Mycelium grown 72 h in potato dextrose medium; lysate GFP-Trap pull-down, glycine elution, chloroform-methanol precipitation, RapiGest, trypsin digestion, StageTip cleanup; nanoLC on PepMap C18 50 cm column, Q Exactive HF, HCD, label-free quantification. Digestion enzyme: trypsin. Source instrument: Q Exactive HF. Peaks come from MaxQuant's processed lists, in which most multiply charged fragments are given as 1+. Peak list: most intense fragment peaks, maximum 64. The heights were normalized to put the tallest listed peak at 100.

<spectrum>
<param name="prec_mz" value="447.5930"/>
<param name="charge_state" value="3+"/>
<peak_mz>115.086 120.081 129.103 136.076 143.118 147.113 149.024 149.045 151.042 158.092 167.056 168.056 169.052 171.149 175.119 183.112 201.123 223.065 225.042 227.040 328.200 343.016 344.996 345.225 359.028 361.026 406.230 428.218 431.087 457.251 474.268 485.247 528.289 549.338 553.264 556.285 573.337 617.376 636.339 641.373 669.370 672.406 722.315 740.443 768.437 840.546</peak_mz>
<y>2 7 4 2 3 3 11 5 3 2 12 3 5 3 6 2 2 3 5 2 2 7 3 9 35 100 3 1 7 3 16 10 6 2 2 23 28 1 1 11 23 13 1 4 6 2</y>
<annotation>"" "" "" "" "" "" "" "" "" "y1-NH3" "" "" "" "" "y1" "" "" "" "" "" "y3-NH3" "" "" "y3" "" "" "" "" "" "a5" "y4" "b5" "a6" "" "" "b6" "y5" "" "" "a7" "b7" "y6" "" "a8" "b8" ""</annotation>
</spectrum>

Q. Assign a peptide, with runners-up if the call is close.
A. RAAGEALVVEGLR (prob. 99%)

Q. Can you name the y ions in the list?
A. y1, y3, y4, y5 and y6.

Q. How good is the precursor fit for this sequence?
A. With a calculated m/z of 447.5930, the error comes to 0.0 ppm.

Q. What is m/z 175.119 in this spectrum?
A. The signal at m/z 175.119 is annotated y1: the last residue (R), charge 1+.